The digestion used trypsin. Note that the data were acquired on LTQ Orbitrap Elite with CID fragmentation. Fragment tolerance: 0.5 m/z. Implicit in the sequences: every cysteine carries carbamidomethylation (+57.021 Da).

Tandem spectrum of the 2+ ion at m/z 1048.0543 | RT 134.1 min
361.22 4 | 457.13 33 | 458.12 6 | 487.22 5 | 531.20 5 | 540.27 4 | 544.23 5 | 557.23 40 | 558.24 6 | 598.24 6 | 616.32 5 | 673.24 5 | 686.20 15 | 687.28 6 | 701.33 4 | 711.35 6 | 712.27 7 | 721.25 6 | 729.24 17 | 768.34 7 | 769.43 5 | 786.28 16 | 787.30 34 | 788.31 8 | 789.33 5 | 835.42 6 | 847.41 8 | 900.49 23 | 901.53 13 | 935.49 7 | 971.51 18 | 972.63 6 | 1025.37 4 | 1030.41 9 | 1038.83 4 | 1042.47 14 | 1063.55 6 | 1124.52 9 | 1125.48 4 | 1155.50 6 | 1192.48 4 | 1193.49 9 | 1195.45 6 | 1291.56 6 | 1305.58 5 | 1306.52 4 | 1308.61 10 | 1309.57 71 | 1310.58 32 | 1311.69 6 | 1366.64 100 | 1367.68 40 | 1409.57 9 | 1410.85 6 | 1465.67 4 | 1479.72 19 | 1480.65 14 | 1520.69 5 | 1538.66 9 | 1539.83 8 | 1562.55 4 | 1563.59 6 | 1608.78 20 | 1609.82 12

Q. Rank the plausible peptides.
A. GQAMVEIGPGLAALTEPVGER
Conf.: very strong

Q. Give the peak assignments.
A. {"y3": 361.22, "b5": 487.22, "y5-NH3": 540.27, "y5": 557.23, "y5 13C": 558.24, "b6": 616.32, "y6": 686.20, "y6 13C": 687.28, "a7": 701.33, "b7-H2O": 711.35, "b7-NH3": 712.27, "b7": 729.24, "b8-H2O": 768.34, "b8": 786.28, "y7": 787.30, "y7 13C": 788.31, "y8": 900.49, "y8 13C": 901.53, "y9": 971.51, "y9 13C": 972.63, "y10": 1042.47, "b12": 1124.52, "b12 13C": 1125.48, "y11": 1155.50, "b14": 1308.61, "y13": 1309.57, "y13 13C": 1310.58, "y14": 1366.64, "y14 13C": 1367.68, "b15": 1409.57, "y15": 1479.72, "y15 13C": 1480.65, "b16-H2O": 1520.69, "b16": 1538.66, "b16 13C": 1539.83, "y16": 1608.78, "y16 13C": 1609.82}

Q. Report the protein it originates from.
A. Ribosomal RNA small subunit methyltransferase A (rsmA, Q8XA14), residues 38 to 58.